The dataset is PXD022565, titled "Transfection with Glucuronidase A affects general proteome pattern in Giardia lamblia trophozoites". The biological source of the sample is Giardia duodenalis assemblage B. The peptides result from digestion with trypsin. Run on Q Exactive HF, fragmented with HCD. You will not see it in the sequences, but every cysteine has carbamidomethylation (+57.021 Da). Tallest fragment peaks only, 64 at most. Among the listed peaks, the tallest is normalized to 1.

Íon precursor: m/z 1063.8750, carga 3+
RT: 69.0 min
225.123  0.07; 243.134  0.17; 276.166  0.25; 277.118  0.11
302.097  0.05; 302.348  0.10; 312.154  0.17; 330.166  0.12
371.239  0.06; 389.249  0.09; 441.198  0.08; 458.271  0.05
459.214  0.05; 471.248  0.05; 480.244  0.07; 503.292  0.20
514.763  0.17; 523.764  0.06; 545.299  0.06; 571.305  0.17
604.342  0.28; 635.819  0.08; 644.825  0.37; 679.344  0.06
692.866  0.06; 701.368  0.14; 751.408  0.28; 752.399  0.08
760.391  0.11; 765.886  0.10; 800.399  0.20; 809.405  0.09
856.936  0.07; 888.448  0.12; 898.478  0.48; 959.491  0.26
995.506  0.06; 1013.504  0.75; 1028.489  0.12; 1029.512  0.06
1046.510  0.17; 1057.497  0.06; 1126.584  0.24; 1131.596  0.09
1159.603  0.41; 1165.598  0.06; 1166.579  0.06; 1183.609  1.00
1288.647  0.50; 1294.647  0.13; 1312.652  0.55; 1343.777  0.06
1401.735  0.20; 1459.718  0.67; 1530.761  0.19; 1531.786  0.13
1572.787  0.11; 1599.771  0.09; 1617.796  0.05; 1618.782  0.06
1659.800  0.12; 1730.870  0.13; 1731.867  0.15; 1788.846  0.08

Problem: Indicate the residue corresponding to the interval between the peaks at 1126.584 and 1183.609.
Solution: They sit 57.025 apart, and that matches glycine (G) (residue mass 57.021).

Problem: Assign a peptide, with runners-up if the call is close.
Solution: RTLSSSQQASIEIESLFEGIDFFTNITR
Certainty: secure, 99%

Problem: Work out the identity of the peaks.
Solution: internal IE-H2O (225.123), internal IE (243.134), y2 (276.166), internal FE (277.118), internal SIE-H2O (312.154), internal SIE (330.166), b3 (371.239), y3 (389.249), b4 (458.271), b9-H2O 2+ (471.248), b9 2+ (480.244), y4 (503.292), b10-H2O 2+ (514.763), b10 2+ (523.764), b5 (545.299), b11-H2O 2+ (571.305), y5 (604.342), b12-H2O 2+ (635.819), b12 2+ (644.825), b13 2+ (701.368), y6 (751.408), b7 (760.391), b14 2+ (765.886), b15-H2O 2+ (800.399), b15 2+ (809.405), b16-H2O 2+ (856.936), b8 (888.448), y7 (898.478), b9 (959.491), y8 (1013.504), b10 (1046.510), y9 (1126.584), b11 (1159.603), y10-H2O (1165.598), y10-NH3 (1166.579), y10 (1183.609), b12 (1288.647), y11-H2O (1294.647), y11 (1312.652), b13 (1401.735), y12 (1459.718), b14 (1530.761), y13 (1572.787), b15-H2O (1599.771), b15 (1617.796), b16 (1730.870), b16 iso1 (1731.867)

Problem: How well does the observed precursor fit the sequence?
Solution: Referenced to the computed m/z of 1063.8736, the error is +1.3 ppm.

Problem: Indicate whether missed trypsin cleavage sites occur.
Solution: 1, located after R1.

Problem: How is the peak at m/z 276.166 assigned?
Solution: m/z 276.166, ion y2, the last 2 residues (TR), charge 1+.